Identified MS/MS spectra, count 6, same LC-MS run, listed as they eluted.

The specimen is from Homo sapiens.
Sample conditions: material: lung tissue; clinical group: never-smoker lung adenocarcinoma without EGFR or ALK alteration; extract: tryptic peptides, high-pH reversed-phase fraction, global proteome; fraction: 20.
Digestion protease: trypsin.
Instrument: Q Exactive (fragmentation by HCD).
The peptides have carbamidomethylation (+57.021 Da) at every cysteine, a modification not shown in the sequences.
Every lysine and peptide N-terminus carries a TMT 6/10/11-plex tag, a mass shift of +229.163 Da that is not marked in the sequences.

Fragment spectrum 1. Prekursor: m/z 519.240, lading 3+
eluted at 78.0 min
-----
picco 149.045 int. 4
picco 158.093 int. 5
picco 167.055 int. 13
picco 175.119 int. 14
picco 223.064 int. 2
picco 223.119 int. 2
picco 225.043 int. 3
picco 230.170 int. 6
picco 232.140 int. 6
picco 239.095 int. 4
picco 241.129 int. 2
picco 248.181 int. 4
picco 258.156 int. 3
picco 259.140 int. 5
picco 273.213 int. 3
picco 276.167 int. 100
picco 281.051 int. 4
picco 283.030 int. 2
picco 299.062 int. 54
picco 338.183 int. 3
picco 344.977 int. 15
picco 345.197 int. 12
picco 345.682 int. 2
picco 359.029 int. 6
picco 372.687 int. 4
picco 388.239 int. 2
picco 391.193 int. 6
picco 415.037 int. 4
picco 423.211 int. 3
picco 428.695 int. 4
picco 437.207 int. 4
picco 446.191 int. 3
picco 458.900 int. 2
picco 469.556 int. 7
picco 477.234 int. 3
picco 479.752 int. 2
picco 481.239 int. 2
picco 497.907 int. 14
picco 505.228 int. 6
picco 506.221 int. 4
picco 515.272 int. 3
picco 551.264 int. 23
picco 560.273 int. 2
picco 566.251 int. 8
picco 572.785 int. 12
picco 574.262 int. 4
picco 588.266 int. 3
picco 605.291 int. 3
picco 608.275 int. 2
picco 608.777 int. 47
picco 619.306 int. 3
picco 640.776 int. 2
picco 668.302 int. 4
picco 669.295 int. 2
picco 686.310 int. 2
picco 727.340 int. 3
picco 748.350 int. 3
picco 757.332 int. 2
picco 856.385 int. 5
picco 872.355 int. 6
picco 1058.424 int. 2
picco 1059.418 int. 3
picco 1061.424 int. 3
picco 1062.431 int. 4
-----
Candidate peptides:
#1 DCM[Oxidation]RELDDTR: 99%
Intensity explained: 39%
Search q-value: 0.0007
Source protein: Myosin-9 (MYH9, P35579)
Position in protein: 1649-1658
Assigned peaks: y(2) = 276.167 | y(1) = 175.119 | precursor-CH4SO+++ = 497.907 | b(1) = 345.197 | b(2) = 505.228 | tag ion = 230.170 | y(3) = 391.193 | y(2)-NH3 = 259.140 | y(1)-NH3 = 158.093 | b(7)-H2O++ = 574.262 | y(4) = 506.221 | y(5) = 619.306 | y(6) = 748.350 | b(3)-CH4SO = 588.266 | a(2) = 477.234 | y(2)-H2O = 258.156 | b(8)++ = 640.776

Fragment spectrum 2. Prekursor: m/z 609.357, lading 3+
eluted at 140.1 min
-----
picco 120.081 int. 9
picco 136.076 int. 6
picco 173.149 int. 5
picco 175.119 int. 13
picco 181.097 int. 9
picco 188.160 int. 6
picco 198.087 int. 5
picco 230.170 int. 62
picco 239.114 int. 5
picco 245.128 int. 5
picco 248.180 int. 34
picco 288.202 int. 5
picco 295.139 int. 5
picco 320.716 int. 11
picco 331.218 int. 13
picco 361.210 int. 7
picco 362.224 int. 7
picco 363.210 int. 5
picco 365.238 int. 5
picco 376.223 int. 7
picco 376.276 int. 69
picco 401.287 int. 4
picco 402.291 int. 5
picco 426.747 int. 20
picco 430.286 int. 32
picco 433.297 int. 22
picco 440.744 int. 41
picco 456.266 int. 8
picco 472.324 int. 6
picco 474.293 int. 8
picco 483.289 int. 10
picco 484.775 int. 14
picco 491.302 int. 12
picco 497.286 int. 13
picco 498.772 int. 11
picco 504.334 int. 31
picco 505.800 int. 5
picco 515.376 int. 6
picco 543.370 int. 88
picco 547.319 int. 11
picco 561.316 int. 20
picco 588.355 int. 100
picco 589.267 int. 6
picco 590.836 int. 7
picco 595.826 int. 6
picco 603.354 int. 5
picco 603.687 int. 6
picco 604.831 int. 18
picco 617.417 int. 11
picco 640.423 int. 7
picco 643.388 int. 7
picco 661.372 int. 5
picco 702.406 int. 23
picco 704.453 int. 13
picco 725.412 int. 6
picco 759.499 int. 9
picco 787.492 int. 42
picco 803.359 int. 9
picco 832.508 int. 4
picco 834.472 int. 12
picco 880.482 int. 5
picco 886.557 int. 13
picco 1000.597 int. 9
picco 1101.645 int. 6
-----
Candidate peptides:
#1 TVLPFVNTHPDK: 99%
Intensity explained: 52%
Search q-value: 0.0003
Source protein: Integrin beta-2 (ITGB2, P05107)
Position in protein: 175-186
Assigned peaks: y(3) = 588.355 | b(3) = 543.370 | y(1) = 376.276 | tag ion = 230.170 | b(5) = 787.492 | b(2) = 430.286 | b(1) = 331.218 | b(6) = 886.557 | y(2) = 491.302 | a(5) = 759.499 | b(7) = 1000.597 | imm. F = 120.081 | b(4) = 640.423 | precursor-NH3+++ = 603.687 | b(8) = 1101.645 | y(4) = 725.412 | a(3) = 515.376 | y(4)++ = 363.210 | int. TH = 239.114 | a(2) = 402.291 | precursor-H2O+++ = 603.354 | int. PF = 245.128

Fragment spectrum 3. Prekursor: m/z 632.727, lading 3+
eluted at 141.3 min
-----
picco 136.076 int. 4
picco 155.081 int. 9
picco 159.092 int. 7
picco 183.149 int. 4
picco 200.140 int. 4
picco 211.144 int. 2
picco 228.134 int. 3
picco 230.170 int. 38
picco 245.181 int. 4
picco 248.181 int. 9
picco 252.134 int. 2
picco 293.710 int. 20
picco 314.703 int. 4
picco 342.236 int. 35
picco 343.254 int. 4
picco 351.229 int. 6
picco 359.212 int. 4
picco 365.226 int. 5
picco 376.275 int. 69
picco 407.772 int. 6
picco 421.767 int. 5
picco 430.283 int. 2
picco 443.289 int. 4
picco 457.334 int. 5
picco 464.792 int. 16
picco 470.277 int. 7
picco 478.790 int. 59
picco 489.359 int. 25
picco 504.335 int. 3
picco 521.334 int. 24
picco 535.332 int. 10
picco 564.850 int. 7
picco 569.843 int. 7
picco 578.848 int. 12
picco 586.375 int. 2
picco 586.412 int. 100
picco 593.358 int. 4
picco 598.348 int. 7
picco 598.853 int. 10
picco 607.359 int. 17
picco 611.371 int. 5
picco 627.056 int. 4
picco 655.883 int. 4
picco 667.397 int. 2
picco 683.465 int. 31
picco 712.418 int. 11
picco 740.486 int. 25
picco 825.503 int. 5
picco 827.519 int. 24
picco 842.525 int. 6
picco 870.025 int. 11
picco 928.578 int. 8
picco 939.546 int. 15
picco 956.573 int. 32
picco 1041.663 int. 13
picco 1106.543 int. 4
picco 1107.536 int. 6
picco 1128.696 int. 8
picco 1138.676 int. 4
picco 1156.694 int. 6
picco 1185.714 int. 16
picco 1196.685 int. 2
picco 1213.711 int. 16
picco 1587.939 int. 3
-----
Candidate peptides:
#1 LRETLNISGPPLK: 99%
Intensity explained: 82%
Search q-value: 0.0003
Source protein: Cytosol aminopeptidase (LAP3, P28838)
Position in protein: 67-79
Assigned peaks: y(3) = 586.412 | y(1) = 376.275 | b(6)++ = 478.790 | tag ion = 230.170 | y(4)++ = 342.236 | b(6) = 956.573 | y(4) = 683.465 | y(5) = 740.486 | y(2) = 489.359 | y(6) = 827.519 | y(3)++ = 293.710 | b(9)++ = 607.359 | b(9) = 1213.711 | a(9) = 1185.714 | b(6)-NH3 = 939.546 | b(8)++ = 578.848 | b(4)-NH3 = 712.418 | b(7)++ = 535.332 | int. GP = 155.081 | a(6) = 928.578 | a(8) = 1128.696 | b(8)-H2O++ = 569.843 | b(6)-NH3++ = 470.277 | b(9)-H2O++ = 598.348 | b(8) = 1156.694 | b(5) = 842.525 | b(5)-NH3 = 825.503 | b(3)-NH3 = 611.371 | b(4)++ = 365.226 | b(5)++ = 421.767 | b(1) = 343.254 | int. PL-CO = 183.149 | int. LN-CO = 200.140 | precursor-NH3+++ = 627.056 | b(10)++ = 655.883 | b(3)++ = 314.703 | b(8)-H2O = 1138.676 | y(2)++ = 245.181 | int. LN = 228.134 | int. GPP = 252.134 | b(9)-NH3 = 1196.685 | int. PL = 211.144

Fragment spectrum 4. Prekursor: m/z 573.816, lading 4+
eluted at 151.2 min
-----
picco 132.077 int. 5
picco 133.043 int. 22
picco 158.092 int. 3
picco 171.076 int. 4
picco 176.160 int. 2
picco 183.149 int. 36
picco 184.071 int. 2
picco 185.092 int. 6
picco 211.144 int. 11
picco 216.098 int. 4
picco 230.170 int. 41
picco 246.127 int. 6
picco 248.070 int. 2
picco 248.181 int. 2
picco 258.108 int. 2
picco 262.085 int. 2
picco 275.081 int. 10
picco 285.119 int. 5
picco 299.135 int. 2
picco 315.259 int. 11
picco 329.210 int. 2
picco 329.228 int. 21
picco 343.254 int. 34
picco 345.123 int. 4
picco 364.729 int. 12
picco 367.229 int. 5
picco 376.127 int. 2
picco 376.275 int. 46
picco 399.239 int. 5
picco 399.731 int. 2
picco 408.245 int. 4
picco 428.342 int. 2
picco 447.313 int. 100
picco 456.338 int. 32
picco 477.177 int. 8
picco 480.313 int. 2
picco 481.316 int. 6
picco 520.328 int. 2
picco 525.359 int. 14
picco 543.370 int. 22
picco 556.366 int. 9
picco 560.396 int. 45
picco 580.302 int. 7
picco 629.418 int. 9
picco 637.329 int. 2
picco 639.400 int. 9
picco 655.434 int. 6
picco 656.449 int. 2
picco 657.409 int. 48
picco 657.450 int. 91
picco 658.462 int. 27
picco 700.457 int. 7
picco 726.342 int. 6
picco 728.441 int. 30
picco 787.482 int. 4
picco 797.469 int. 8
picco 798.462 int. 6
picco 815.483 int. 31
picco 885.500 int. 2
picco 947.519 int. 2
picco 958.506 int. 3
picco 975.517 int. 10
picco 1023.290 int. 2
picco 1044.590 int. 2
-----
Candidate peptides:
#1 IISNASCTTNCLAPLAK: 99%
Intensity explained: 78%
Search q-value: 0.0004
Source protein: Glyceraldehyde-3-phosphate dehydrogenase (GAPDH, P04406)
Position in protein: 146-162
Assigned peaks: y(2) = 447.313 | y(4) = 657.450 | b(4) = 657.409 | y(1) = 376.275 | y(3) = 560.396 | tag ion = 230.170 | int. PL-CO = 183.149 | b(1) = 343.254 | b(2) = 456.338 | b(6) = 815.483 | b(3) = 543.370 | imm. C(cam) = 133.043 | y(4)++ = 329.228 | b(3)-H2O = 525.359 | int. PL = 211.144 | a(1) = 315.259 | b(7) = 975.517 | int. NC = 275.081 | b(4)-H2O = 639.400 | a(4) = 629.418 | int. CTTN = 477.177 | b(6)-H2O = 797.469 | b(6)-NH3 = 798.462 | a(6) = 787.482 | int. TN = 216.098 | a(2) = 428.342 | int. TNC = 376.127 | int. CT = 262.085 | int. SC = 248.070 | a(7) = 947.519

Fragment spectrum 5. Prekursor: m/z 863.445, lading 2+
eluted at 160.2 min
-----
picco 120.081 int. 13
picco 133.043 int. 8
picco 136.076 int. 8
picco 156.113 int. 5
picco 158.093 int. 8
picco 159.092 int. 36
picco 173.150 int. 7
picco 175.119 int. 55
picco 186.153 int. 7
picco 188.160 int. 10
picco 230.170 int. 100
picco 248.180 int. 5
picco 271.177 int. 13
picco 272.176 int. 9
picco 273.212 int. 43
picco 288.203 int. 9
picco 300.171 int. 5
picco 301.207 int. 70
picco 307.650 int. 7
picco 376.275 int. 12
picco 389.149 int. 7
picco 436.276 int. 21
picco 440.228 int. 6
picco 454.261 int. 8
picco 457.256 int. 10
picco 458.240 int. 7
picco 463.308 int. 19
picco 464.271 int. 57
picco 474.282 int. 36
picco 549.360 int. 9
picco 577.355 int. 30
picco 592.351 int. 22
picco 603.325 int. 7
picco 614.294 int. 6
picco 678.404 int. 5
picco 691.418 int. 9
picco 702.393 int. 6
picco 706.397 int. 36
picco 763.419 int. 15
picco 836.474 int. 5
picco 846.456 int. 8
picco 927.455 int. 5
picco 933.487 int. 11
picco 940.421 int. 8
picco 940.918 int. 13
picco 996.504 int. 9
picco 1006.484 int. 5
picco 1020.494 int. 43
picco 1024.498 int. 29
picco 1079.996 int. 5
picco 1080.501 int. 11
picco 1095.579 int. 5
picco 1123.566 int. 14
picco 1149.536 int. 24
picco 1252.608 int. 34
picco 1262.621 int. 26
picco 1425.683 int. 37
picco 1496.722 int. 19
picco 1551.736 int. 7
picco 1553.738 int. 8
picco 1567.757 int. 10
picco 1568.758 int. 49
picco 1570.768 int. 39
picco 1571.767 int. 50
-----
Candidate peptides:
#1 AYLEGTCVEWLR: 99%
Intensity explained: 68%
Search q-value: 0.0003
Source protein: HLA class I histocompatibility antigen, C alpha chain (HLA-C, P10321)
Position in protein: 182-193
Assigned peaks: tag ion = 230.170 | b(1) = 301.207 | b(2) = 464.271 | y(1) = 175.119 | a(1) = 273.212 | y(8) = 1020.494 | y(11) = 1425.683 | b(4) = 706.397 | y(3) = 474.282 | imm. W = 159.092 | b(9) = 1252.608 | b(3) = 577.355 | b(7) = 1024.498 | y(10) = 1262.621 | y(9) = 1149.536 | a(2) = 436.276 | b(5) = 763.419 | b(8) = 1123.566 | y(2)-NH3 = 271.177 | y(3)-NH3 = 457.256 | a(3) = 549.360 | int. WL-CO = 272.176 | a(7) = 996.504 | y(2) = 288.203 | b(6)-H2O = 846.456 | imm. C(cam) = 133.043 | y(1)-NH3 = 158.093 | imm. Y = 136.076 | y(4) = 603.325 | int. CVE = 389.149 | y(5) = 702.393 | int. WL = 300.171 | a(4) = 678.404 | b(7)-H2O = 1006.484

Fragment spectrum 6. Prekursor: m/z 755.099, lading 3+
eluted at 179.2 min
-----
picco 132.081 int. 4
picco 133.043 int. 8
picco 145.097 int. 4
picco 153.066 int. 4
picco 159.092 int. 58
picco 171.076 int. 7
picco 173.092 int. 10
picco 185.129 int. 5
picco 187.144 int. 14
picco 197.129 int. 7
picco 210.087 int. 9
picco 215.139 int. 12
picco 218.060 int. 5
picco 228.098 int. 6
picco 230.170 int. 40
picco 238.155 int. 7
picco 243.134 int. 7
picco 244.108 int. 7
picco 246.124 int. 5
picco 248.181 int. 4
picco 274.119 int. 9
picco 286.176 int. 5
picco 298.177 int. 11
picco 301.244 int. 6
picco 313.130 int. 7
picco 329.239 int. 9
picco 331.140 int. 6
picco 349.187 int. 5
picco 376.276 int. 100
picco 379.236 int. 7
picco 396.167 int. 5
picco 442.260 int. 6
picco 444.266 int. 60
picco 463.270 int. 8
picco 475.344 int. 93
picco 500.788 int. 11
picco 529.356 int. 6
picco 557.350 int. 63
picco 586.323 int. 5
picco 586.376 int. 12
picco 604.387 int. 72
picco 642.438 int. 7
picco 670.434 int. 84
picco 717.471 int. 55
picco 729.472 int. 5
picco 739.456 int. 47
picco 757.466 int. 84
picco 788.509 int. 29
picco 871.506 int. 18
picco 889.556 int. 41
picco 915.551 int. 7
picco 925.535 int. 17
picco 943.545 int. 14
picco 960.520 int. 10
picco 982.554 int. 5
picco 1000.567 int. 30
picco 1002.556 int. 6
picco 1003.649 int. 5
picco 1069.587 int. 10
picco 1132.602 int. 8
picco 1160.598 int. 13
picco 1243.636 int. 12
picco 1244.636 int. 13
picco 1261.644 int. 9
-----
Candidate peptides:
#1 VDIISWGCTITALEVK: 99%
Intensity explained: 88%
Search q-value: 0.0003
Source protein: Galactose mutarotase (GALM, Q96C23)
Position in protein: 31-46
Assigned peaks: y(1) = 376.276 | y(2) = 475.344 | b(5) = 757.466 | b(4) = 670.434 | y(3) = 604.387 | b(3) = 557.350 | b(2) = 444.266 | imm. W = 159.092 | y(4) = 717.471 | b(5)-H2O = 739.456 | y(6) = 889.556 | tag ion = 230.170 | b(7) = 1000.567 | y(5) = 788.509 | b(6)-H2O = 925.535 | b(6) = 943.545 | int. TI-CO = 187.144 | b(9)-H2O M+1 = 1244.636 | b(8) = 1160.598 | int. TI = 215.139 | b(9)-H2O = 1243.636 | y(3)-H2O = 586.376 | int. TA = 173.092 | int. SW = 274.119 | b(9) = 1261.644 | b(1) = 329.239 | a(8) = 1132.602 | imm. C(cam) = 133.043 | a(4) = 642.438 | int. LE = 243.134 | int. SWG-H2O = 313.130 | int. WG = 244.108 | int. TI-H2O = 197.129 | a(6) = 915.551 | a(3) = 529.356 | a(1) = 301.244 | int. SWG = 331.140 | a(5) = 729.472 | int. AL = 185.129 | int. SW-CO = 246.124 | int. ITA = 286.176 | b(7)-H2O = 982.554 | int. GC = 218.060 | int. TA-CO = 145.097